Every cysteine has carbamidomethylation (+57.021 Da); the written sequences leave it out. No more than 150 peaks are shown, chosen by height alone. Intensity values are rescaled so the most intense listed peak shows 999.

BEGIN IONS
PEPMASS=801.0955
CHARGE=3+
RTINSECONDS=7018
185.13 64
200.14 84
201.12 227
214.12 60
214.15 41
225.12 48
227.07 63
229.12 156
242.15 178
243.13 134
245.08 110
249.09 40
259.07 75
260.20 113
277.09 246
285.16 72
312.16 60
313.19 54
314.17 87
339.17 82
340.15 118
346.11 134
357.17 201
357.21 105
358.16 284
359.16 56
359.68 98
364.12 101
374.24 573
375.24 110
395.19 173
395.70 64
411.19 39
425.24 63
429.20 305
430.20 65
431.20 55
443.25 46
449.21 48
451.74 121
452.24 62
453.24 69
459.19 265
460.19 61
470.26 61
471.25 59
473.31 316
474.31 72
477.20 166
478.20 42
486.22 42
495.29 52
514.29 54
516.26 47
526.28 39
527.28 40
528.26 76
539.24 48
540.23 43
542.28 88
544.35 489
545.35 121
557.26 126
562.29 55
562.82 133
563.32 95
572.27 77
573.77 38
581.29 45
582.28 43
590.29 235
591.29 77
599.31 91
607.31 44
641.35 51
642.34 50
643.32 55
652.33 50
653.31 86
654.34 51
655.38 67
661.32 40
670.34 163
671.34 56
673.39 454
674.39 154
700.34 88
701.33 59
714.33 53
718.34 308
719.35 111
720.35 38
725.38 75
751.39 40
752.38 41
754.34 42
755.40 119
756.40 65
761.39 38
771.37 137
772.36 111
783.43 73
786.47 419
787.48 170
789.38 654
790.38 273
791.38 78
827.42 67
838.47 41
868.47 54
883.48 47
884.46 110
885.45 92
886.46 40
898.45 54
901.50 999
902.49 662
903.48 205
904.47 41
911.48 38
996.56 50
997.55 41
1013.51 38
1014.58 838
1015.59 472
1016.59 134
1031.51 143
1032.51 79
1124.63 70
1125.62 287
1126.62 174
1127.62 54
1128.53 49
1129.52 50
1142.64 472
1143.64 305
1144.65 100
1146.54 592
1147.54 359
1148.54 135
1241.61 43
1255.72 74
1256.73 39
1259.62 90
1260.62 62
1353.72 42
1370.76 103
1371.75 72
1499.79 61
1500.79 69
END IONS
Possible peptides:
1. M(+15.99)ESILQALEDIQLDLEAVNIK (0.99)
Chemical formula: C104H177N25O37S
Theoretical neutral mass: 2400.2458 Da
Precursor mass error: +7.9 ppm
Intensity explained: 77%
Bond coverage: 18 of 20
Protein match: Testis-specific Y-encoded-like protein 2 (TSPYL2, Q9H2G4)
Residues: 212-232
Precursor neutral mass: 2400.265 Da
Order taken from the database: M1-E2, I20-K21
Peak identities: 185.13: int. AL | 201.12: int. SI | 214.12: int. VN | 214.15: int. LQ-CO | 225.12: int. LE-H2O | 227.07: int. ED-H2O | 229.12: int. DI | 242.15: int. LQ | 243.13: int. LE | 245.08: int. ED | 249.09: a_2+ | 259.07: b_2-H2O+ | 260.20: y_2+ | 277.09: b_2+ | 285.16: int. AVN | 313.19: int. LQA | 314.17: int. ALE | 340.15: int. LED-H2O | 346.11: b_3-H2O+ | 357.21: y_3-NH3+ | 358.16: int. LED | 359.16: int. LED isotope | 364.12: b_3+ | 374.24: y_3+ | 375.24: y_3+ isotope | 429.20: int. ALED | 430.20: int. ALED isotope | 443.25: int. ESIL | 449.21: a_4+ | 459.19: b_4-H2O+ | 460.19: b_4-H2O+ isotope | 470.26: int. DIQL | 471.25: int. LEDI | 473.31: y_4+ | 474.31: y_4+ isotope | 477.20: b_4+ | 478.20: b_4+ isotope | 486.22: int. EDIQ | 544.35: y_5+ | 545.35: y_5+ isotope | 562.29: a_5+ | 562.82: y_10-H2O++ | 563.32: y_10-H2O++ isotope | 572.27: b_5-H2O+ | 590.29: b_5+ | 591.29: b_5+ isotope | 655.38: y_6-H2O+ | 673.39: y_6+ | 674.39: y_6+ isotope | 700.34: b_6-H2O+ | 718.34: b_6+ | 719.35: b_6+ isotope | 720.35: b_6+ 2nd isotope | 725.38: b_7-CH4SO+ | 761.39: a_7+ | 771.37: b_7-H2O+ | 772.36: b_7-NH3+ | 786.47: y_7+ | 787.48: y_7+ isotope | 789.38: b_7+ | 790.38: b_7+ isotope | 791.38: b_7+ 2nd isotope | 883.48: y_8-H2O+ | 884.46: b_8-H2O+ | 901.50: y_8+ | 1014.58: y_9+ | 1015.59: y_9+ isotope | 1016.59: y_9+ 2nd isotope | 1031.51: b_9+ | 1032.51: b_9+ isotope | 1124.63: y_10-H2O+ | 1125.62: y_10-NH3+ | 1126.62: y_10-NH3+ isotope | 1127.62: y_10-NH3+ 2nd isotope | 1128.53: b_10-H2O+ | 1129.52: b_10-NH3+ | 1142.64: y_10+ | 1143.64: y_10+ isotope | 1144.65: y_10+ 2nd isotope | 1146.54: b_10+ | 1147.54: b_10+ isotope | 1148.54: b_10+ 2nd isotope | 1241.61: b_11-H2O+ | 1255.72: y_11+ | 1256.73: y_11+ isotope | 1259.62: b_11+ | 1260.62: b_11+ isotope | 1353.72: y_12-NH3+ | 1370.76: y_12+ | 1371.75: y_12+ isotope | 1499.79: y_13+ | 1500.79: y_13+ isotope

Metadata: Derived from Homo sapiens. Proteins were subjected to digestion with trypsin. Fragmentation: HCD.